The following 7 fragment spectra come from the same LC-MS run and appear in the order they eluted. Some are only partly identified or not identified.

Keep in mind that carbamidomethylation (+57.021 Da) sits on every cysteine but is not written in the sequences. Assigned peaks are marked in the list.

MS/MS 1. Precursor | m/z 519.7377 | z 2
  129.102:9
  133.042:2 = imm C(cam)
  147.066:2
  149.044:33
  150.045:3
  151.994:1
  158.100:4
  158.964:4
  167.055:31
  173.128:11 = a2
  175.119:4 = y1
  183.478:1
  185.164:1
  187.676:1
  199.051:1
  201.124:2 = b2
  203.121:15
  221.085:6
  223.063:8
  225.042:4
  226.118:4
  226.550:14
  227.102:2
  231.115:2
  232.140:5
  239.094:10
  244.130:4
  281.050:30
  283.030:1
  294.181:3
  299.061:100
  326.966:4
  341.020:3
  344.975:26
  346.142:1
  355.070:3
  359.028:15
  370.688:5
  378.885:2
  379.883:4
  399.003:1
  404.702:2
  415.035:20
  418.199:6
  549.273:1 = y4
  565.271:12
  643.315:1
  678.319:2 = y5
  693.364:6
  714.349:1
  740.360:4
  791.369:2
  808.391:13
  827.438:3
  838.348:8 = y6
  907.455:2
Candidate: TVCEYNPR (0.90)
Monoisotopic mass: 1037.4600 Da
Explained intensity: 6%
Probably mixed in: MVDKFGEGR [z=2] - 231.12 b2; 232.14 y2; 346.14 b3; 565.27 y5; 693.36 y6; 808.39 y7; 907.46 y8

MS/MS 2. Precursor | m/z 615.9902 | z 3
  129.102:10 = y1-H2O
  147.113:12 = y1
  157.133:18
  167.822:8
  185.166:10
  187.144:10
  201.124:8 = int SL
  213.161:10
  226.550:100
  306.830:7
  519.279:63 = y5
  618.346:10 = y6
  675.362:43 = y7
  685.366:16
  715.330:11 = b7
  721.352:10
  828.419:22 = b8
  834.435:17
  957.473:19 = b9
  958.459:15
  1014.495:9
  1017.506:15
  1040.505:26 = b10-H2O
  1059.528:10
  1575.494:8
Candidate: ESARPSSLETIGVPSTSK (0.90)
Monoisotopic mass: 1844.9480 Da
Explained intensity: 46%

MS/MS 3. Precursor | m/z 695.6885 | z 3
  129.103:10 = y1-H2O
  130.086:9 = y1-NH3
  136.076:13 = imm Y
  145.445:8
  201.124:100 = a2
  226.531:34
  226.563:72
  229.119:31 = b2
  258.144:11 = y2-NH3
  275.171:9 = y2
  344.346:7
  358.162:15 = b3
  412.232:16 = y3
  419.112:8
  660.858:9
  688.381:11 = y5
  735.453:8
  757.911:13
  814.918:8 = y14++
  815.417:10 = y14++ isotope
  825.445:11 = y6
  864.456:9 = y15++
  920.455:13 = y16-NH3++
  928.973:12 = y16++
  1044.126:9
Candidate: DIEVDGHGPLNIHYIHQK (0.90)
Monoisotopic mass: 2084.0439 Da
Explained intensity: 63%

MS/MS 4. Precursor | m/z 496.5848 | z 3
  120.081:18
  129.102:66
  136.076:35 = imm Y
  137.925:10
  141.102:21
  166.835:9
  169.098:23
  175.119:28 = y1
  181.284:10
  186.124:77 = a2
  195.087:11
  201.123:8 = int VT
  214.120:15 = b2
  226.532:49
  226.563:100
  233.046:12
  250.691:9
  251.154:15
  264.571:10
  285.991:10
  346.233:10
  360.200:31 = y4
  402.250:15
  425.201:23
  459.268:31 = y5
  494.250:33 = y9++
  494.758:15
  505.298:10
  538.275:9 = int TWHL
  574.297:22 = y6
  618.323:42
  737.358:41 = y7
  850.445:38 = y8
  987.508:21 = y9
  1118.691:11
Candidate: NVTWHLYDVGGAR (0.99)
Monoisotopic mass: 1486.7317 Da
Explained intensity: 44%

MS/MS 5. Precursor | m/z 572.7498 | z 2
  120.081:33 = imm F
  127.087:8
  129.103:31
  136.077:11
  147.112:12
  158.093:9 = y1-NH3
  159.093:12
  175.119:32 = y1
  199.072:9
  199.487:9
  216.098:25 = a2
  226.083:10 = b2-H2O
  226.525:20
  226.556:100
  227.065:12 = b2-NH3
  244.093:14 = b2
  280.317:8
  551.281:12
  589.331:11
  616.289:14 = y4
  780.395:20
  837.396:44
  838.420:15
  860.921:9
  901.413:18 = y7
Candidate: NEGPMFM[Oxidation]FR (0.80); NEGPM[Oxidation]FMFR (0.10)

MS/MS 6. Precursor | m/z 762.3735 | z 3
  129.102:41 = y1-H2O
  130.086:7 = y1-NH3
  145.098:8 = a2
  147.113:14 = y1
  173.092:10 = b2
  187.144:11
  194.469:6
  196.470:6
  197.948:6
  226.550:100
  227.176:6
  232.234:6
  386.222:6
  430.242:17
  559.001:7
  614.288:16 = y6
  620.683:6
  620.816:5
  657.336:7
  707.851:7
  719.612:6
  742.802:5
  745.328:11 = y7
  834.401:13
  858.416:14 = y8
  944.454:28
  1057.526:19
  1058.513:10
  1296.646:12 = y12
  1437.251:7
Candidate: ATLCSFAHTPDLILMGHESGK (0.90)
Monoisotopic mass: 2284.0980 Da
Explained intensity: 32%

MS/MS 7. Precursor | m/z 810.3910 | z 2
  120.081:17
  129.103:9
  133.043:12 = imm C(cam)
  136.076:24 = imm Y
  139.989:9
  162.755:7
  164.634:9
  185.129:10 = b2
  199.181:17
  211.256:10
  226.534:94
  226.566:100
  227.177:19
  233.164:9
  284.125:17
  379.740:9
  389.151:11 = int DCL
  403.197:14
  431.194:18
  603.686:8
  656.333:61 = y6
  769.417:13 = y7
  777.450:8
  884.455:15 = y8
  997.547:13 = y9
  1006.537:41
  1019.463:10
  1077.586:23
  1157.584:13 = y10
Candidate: LAYDCLDIPAPSER (0.90)
Monoisotopic mass: 1618.7661 Da
Explained intensity: 28%

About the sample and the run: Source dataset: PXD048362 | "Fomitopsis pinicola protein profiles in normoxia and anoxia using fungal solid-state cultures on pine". Biological source: Fomitopsis pinicola. Protease used: trypsin. MS used: Orbitrap Exploris 480.